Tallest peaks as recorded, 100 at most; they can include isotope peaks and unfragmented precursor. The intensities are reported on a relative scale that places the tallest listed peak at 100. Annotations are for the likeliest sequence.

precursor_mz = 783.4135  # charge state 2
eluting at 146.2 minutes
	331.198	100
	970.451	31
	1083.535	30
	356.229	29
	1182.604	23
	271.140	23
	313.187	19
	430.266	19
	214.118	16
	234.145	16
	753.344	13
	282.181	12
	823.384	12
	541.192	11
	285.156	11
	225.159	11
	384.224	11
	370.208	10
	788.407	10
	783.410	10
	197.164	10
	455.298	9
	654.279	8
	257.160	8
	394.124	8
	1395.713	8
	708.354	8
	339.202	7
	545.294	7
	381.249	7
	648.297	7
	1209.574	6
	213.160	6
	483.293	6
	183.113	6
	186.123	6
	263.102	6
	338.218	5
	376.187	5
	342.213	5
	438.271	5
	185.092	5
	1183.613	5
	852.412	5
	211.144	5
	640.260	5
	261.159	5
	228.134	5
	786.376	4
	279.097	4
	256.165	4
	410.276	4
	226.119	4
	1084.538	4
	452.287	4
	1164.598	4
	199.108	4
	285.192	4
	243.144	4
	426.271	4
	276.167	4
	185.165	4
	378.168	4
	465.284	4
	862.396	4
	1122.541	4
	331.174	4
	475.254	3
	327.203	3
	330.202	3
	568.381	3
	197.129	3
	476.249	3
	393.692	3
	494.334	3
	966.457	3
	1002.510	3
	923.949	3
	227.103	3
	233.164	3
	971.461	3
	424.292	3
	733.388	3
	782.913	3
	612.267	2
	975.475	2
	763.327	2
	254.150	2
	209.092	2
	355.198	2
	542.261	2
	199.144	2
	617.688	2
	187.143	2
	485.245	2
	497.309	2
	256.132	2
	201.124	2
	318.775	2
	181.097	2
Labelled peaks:
  234.145 y2 +SK
  331.198 y3 +P
  430.266 y4 +V
  545.294 y5 +D
  708.354 y6 +Y
  823.384 y7 +D
  970.451 y8 +F
  1083.535 y9 +L
  1182.604 y10 +V
  1395.713 y13 +GGV
  228.134 b3 +GIG
  285.156 b4 +G
  384.224 b5 +V
  483.293 b6 +V
  313.187 y3-H2O
  1164.598 y10-H2O
  465.284 b6-H2O
  257.160 a4
  356.229 a5
  455.298 a6
  783.410 p++
  185.092 internal-PS
  185.165 internal-VL-CO
  197.129 internal-VP
  199.144 internal-VV
  213.160 internal-VL
  214.118 internal-GGV
  233.164 internal-LF-CO
  256.165 internal-GVV
  261.159 internal-LF
  263.102 internal-FD
  279.097 internal-DY
  327.203 internal-IGGV
  376.187 internal-LFD
  378.168 internal-YDV
  394.124 internal-DYD
  475.254 internal-VLFD
  541.192 internal-FDYD
  971.461 y8 iso1
  1084.538 y9 iso1
  1183.613 y10 iso1
Match: GIGGVVLFDYDVPSK
Estimated confidence: 99%
Modifications: none; Elemental formula: C73H112N16O22; Mass error: -0.8 ppm; Intensity explained: 63%; Bonds covered: 12 of 14; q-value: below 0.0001; Protein: Glycosyl hydrolase, family 3 (CT0090, Q8KG78); Residues: 59-73; Protein's organism: Chlorobaculum tepidum
Another precursor seems to contribute: EPYLGFGPAAHSFLVDGDAETR, 3+, precursor 783.71. Ions: b2 227.103, y2 276.167, y4 476.249, y6 648.297, y8 862.396, y9 975.475, y10 1122.541, y11 1209.574

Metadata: The sample was taken from Chlorobaculum tepidum TLS. Proteins were subjected to digestion with trypsin. These are HCD spectra.